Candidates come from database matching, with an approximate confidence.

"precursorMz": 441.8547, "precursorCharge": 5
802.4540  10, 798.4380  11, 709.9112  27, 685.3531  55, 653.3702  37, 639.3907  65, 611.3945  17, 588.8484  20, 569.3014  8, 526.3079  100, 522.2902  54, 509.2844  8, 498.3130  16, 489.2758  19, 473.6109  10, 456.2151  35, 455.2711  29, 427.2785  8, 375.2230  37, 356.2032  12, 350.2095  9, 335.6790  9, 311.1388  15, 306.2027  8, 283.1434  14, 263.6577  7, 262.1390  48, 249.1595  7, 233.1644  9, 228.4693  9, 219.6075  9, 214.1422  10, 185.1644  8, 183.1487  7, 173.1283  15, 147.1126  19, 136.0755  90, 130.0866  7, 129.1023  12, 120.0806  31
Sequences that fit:
1. ETSRITVLEALRHPIQVSR | probable
Theoretical neutral mass: 2204.2389 Da
Mass error: -0.8 ppm
Backbone bonds with an ion: 5 of 18
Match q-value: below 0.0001
Neutral mass: 2204.237 Da
Residues whose order the peaks leave open: E1-V7, A10-H13, P14-I15, Q16-R19
What each peak is: y_4 at 489.2758, y_6^2 at 350.2095, y_10^2 at 588.8484, y_11^2 at 653.3702, y_12^2 at 709.9112, y_12^3 at 473.6109, b_4-H2O at 456.2151, b_5-H2O at 569.3014, b_6-H2O^2 at 335.6790

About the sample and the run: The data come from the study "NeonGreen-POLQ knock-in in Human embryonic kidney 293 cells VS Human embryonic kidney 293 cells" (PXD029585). This sample is of Homo sapiens origin. Sample conditions: strain: HEK-293T; material: nuclear extract; extract: mNeonGreen-Trap immunoprecipitation. Proteolytic enzyme: trypsin. Spectra were recorded on Orbitrap Exploris 480 using HCD fragmentation.